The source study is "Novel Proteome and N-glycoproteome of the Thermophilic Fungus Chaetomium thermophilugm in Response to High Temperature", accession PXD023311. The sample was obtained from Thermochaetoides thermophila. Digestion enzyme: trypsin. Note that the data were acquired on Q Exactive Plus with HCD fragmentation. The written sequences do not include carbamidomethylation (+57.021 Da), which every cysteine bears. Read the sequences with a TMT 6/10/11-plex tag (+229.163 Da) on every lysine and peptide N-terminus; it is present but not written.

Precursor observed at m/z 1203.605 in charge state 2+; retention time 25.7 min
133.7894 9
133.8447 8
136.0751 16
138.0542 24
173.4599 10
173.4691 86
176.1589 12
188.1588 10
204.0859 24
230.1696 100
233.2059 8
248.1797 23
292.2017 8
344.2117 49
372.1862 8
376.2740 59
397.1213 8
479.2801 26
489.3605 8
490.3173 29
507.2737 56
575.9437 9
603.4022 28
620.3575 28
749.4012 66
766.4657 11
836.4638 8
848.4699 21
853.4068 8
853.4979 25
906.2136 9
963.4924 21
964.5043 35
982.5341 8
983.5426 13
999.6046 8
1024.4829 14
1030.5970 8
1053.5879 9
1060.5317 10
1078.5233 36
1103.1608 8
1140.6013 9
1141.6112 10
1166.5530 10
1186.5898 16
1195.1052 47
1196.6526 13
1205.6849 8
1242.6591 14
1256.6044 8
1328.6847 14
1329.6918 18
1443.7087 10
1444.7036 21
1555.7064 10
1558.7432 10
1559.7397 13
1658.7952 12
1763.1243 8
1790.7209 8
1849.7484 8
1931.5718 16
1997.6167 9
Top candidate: NYLEVDDSTSAESYLNK [99%]
Mods: only the fixed ones; Chemical formula: C99[13C]8H166N22[15N]2O38; Calculated monoisotopic mass: 2405.2004 Da; Share of listed intensity explained: 58%; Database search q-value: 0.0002; Source protein: COP9 signalosome complex subunit 4 (CTHT_0003680, G0RZP3); Taxon: Chaetomium thermophilum; Neutral mass: 2405.195 Da
Matched peaks:
376.2740	y1
490.3173	y2
603.4022	y3
766.4657	y4
853.4979	y5
982.5341	y6
1053.5879	y7
1140.6013	y8
1328.6847	y10
1443.7087	y11
1558.7432	y12
344.2117	b1
507.2737	b2
620.3575	b3
749.4012	b4
848.4699	b5
963.4924	b6
1078.5233	b7
836.4638	y5-NH3
479.2801	a2
1195.1052	precursor-NH3^2+
136.0751	immonium Y
230.1696	intact tag
1141.6112	y8 iso1
1329.6918	y10 iso1
1559.7397	y12 iso1